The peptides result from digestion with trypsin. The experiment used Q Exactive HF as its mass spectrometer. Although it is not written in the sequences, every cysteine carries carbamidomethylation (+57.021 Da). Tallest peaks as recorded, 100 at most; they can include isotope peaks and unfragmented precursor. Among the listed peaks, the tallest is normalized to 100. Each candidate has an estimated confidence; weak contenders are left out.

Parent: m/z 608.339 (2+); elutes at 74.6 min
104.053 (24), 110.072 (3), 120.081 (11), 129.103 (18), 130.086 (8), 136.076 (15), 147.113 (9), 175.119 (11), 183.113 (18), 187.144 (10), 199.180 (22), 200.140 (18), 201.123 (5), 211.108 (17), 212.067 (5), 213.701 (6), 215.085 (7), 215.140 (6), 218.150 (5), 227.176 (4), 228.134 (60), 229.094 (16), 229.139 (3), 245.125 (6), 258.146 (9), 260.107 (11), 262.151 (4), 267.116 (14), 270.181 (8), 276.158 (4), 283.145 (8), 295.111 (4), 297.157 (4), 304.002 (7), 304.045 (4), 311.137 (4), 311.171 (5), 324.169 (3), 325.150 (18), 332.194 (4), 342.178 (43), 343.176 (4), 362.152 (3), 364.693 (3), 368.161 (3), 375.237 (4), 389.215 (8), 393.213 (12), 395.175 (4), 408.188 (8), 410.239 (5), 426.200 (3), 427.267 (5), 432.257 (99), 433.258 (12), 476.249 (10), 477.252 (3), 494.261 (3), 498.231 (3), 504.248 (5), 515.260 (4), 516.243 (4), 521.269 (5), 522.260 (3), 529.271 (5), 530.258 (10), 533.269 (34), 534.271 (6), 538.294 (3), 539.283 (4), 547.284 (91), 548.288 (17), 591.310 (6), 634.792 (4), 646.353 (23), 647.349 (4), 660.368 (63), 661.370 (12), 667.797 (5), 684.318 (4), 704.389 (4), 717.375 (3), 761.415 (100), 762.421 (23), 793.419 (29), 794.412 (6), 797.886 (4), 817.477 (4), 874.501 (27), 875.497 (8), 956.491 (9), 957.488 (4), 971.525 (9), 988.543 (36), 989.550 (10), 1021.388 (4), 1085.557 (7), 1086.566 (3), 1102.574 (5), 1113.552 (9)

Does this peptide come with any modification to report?
Yes, the peptide has deamidation on N7.

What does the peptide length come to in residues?
Residues: 11.

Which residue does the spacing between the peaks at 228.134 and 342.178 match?
The residue matching the gap of 114.044 is asparagine (N), residue mass 114.043.

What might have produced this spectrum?
LNNLTIN(deam)GLSR (confident, 99%)

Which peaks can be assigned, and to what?
175.119 = y1, 262.151 = y2, 375.237 = y3, 432.257 = y4, 547.284 = y5, 660.368 = y6, 761.415 = y7, 874.501 = y8, 988.543 = y9, 228.134 = b2, 342.178 = b3, 245.125 = y2-NH3, 529.271 = y5-H2O, 530.258 = y5-NH3, 971.525 = y9-NH3, 1085.557 = y10-NH3, 211.108 = b2-NH3, 324.169 = b3-H2O, 325.150 = b3-NH3, 538.294 = b5-H2O, 539.283 = b5-NH3, 200.140 = a2, 183.113 = int. LS-H2O, 187.144 = int. LT-CO, 201.123 = int. LS, 215.140 = int. LT, 229.094 = int. NN, 258.146 = int. GLS, 229.139 = b2 M+1, 433.258 = y4 M+1, 548.288 = y5 M+1, 661.370 = y6 M+1, 762.421 = y7 M+1, 875.497 = y8 M+1, 989.550 = y9 M+1, 1086.566 = y10-NH3 M+1

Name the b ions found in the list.
b2 and b3.

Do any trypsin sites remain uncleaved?
Count: 0.

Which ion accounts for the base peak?
At m/z 761.415: y7, corresponding to the last 7 residues (TINGLSR), charge 1+.